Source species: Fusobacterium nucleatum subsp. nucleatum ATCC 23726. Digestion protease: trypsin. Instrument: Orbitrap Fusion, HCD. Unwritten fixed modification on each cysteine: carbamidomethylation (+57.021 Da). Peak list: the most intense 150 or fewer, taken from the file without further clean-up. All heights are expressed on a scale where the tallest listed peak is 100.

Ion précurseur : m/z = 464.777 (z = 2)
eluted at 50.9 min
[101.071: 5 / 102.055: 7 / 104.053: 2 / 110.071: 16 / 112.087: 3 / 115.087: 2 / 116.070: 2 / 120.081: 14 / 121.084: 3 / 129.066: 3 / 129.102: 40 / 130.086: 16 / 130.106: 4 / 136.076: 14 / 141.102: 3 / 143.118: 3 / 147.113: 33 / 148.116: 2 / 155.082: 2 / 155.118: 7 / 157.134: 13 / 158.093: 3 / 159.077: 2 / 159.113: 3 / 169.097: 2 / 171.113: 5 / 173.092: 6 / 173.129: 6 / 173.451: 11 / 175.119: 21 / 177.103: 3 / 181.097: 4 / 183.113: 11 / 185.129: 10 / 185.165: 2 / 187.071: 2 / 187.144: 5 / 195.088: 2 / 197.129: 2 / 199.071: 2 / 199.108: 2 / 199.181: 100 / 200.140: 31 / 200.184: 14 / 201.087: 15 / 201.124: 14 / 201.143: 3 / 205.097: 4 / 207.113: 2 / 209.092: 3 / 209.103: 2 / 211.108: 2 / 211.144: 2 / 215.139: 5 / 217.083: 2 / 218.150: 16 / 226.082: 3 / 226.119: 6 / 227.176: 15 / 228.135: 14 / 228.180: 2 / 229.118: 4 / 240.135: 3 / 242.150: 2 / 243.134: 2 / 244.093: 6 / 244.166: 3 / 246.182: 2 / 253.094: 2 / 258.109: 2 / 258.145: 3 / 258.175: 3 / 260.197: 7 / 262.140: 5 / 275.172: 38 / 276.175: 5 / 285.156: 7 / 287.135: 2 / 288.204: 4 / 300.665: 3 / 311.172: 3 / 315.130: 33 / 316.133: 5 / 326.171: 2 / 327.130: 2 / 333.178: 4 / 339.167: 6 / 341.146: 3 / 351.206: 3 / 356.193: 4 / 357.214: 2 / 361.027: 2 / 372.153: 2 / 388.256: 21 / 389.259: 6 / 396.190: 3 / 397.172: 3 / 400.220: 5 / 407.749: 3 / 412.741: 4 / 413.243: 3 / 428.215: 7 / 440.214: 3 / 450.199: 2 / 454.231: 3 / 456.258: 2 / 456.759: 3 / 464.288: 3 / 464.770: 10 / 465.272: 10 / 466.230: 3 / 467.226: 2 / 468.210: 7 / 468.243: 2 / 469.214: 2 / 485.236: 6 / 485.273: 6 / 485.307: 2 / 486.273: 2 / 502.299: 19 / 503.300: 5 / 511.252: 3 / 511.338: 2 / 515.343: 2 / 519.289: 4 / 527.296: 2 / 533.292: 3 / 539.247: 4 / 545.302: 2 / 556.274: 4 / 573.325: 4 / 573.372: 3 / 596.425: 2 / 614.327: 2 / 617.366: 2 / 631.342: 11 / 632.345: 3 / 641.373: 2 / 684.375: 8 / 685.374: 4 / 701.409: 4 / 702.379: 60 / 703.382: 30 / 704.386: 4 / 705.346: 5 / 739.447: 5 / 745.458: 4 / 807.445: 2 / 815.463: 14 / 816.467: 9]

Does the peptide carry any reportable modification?
Nope.

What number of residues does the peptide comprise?
Its length is 9 residues.

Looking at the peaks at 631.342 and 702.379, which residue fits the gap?
Taking the difference yields 71.037, in agreement with alanine (A), residue mass 71.037.

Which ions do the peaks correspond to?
{"101.071": "internal GA-CO", "102.055": "E immonium", "129.066": "internal GA", "129.102": "y1-H2O", "130.086": "y1-NH3", "130.106": "y1-H2O M+1", "143.118": "internal LG-CO", "147.113": "y1", "148.116": "y1 M+1", "157.134": "internal IA-CO", "171.113": "internal LG", "173.092": "internal AE-CO", "185.129": "internal IA", "199.181": "a2", "200.140": "y2-H2O", "200.184": "a2 M+1", "201.087": "internal AE", "201.124": "y2-NH3", "218.150": "y2", "226.082": "internal EN-H2O", "227.176": "b2", "228.135": "internal NL", "228.180": "b2 M+1", "242.150": "internal LGA", "244.093": "internal EN", "258.145": "y3-NH3", "275.172": "y3", "276.175": "y3 M+1", "285.156": "internal NLG", "315.130": "internal AEN", "316.133": "internal AEN M+1", "356.193": "internal NLGA", "388.256": "y4", "389.259": "y4 M+1", "428.215": "internal IAEN", "485.273": "y5-NH3", "486.273": "y5-NH3 M+1", "502.299": "y5", "503.300": "y5 M+1", "631.342": "y6", "632.345": "y6 M+1", "684.375": "y7-H2O", "685.374": "y7-H2O M+1", "702.379": "y7", "703.382": "y7 M+1", "704.386": "y7 M+2", "815.463": "y8", "816.467": "y8 M+1"}

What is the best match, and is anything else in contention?
IIAENLGAK [99%]